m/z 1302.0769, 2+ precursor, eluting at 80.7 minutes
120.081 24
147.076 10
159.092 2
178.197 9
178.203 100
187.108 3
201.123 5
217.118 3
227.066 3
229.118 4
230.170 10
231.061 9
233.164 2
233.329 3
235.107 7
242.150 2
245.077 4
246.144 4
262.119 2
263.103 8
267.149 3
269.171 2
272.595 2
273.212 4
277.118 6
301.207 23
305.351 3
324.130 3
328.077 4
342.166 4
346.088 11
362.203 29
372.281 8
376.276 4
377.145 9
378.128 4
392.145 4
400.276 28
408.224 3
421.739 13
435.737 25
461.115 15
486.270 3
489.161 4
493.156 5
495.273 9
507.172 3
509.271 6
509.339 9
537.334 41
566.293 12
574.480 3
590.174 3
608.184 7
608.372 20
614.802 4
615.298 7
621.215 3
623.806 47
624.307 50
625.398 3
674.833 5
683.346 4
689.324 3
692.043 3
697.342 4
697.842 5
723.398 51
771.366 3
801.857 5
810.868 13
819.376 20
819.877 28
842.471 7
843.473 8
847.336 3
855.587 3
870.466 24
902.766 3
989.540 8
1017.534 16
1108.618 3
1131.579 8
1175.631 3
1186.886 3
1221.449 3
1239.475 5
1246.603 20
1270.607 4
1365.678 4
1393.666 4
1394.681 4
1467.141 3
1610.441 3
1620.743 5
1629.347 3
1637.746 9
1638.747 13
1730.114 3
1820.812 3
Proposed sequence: [TMT6plex]-AVHADFFNDFEDLFDDDDVQ (99%)
Modified residues: a TMT 6/10/11-plex tag on the N-terminus; Elemental formula: C114[13C]4H160N25[15N]O41; Calculated monoisotopic mass: 2602.1339 Da; Precursor error: +2.1 ppm; Matched intensity: 49%; Backbone bonds with an ion: 13 of 19; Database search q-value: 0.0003; Protein match: COP9 signalosome complex subunit 9 (Cops9, Q3U898); Protein's organism: Mus musculus; Neutral mass: 2602.139 Da; Residues the ladder does not order: E11-D12, L13-D18
Peak identities: 120.08 imm(F), 147.08 y1, 229.12 y2-17, 230.17 cleaved tag, 246.14 y2, 273.21 a1, 301.21 b1, 324.13 int(HAD), 346.09 int(DDD), 372.28 a2, 377.15 int(FND), 378.13 int(FDD), 392.15 int(DFE), 400.28 b2, 461.12 int(DDDD), 493.16 int(FDDD), 507.17 int(DFED), 509.34 a3, 537.33 b3, 608.37 b4, 697.34 b10(2+), 697.84 b10(2+) isotope, 723.40 b5, 810.87 b12-17(2+), 819.38 b12(2+), 819.88 b12(2+) isotope, 842.47 a6, 870.47 b6, 989.54 a7, 1017.53 b7, 1131.58 b8, 1246.60 b9, 1365.68 a10, 1393.67 b10, 1394.68 b10 isotope, 1637.75 b12, 1638.75 b12 isotope

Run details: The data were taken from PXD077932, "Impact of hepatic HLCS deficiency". This one is from Mus musculus. Conditions of this sample: run type: fraction series; material: liver; genotype: Hlcs floxed; time: 24 h fasted; tmt mix: eGFP-injected control and iCre-injected Hlcs liver knockout; fraction: 17. Proteolysis: trypsin. Mass spectrometer: Orbitrap Fusion Lumos. Fragmentation method: HCD.